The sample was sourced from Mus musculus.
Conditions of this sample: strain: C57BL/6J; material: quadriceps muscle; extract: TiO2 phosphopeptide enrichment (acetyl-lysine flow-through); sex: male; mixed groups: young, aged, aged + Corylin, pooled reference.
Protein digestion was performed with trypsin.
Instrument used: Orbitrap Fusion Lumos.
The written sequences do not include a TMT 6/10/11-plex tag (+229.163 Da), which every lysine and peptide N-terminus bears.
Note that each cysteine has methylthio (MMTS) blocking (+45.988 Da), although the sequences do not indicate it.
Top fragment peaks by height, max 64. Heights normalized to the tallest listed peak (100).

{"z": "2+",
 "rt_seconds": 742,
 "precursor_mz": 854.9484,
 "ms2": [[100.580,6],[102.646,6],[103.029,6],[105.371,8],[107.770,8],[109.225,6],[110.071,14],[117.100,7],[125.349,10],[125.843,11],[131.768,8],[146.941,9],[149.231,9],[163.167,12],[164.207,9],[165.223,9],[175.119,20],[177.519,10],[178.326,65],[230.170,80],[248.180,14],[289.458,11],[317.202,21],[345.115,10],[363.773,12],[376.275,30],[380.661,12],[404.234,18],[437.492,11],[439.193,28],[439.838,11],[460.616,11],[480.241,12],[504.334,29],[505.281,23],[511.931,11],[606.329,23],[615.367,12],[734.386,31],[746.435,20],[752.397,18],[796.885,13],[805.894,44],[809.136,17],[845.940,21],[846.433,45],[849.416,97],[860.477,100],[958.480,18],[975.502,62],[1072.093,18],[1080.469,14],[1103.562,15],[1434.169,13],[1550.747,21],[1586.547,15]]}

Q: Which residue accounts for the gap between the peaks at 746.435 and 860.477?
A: The gap equals 114.042 and corresponds to asparagine (N), which has a residue mass of 114.043.

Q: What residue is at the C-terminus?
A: K, lysine.

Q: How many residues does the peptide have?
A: Residue count: 11.

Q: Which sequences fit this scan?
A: SSTTQN(deam)NNQQK
Confidence: 99%
Other contenders: nothing close

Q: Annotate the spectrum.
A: [(860.477, "y5"), (849.416, "b6"), (230.170, "whole tag"), (975.502, "y6"), (846.433, "precursor-NH3++"), (734.386, "b5"), (376.275, "y1"), (504.334, "y2"), (505.281, "b3"), (606.329, "b4"), (845.940, "precursor-H2O++"), (317.202, "b1"), (746.435, "y4"), (404.234, "b2"), (958.480, "y6-NH3"), (1103.562, "y7"), (615.367, "y3-NH3")]

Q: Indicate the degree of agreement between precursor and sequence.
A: m/z (calc) = 854.9469; error = +1.7 ppm.

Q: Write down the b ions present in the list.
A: b1, b2, b3, b4, b5 and b6.

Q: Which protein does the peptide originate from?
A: CCR4-NOT transcription complex subunit 2 (Cnot2, Q8C5L3), residues 322 to 332.

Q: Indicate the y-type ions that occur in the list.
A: y1, y2, y4, y5, y6 and y7.